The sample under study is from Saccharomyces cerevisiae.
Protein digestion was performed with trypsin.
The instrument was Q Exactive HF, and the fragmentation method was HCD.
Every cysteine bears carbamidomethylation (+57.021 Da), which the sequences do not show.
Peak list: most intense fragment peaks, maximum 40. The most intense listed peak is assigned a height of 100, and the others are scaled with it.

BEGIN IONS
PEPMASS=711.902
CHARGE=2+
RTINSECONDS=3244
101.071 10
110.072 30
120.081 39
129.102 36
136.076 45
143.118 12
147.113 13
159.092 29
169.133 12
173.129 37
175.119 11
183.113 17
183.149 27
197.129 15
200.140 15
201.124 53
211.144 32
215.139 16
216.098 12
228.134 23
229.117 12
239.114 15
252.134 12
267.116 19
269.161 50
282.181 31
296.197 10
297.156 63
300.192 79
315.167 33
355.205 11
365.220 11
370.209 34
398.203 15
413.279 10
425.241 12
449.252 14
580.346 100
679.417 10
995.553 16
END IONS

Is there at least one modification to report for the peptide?
No, there is none to report.

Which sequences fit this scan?
1. GGISITNTVPLTHL - near certain

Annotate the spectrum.
580.346: y5 | 297.156: b4-H2O | 269.161: y2 | 370.209: y3 | 315.167: b4 | 110.072: immonium H | 228.134: b3 | 995.553: y9 | 200.140: a3 | 449.252: internal PLTH | 679.417: y6

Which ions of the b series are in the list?
b3 and b4.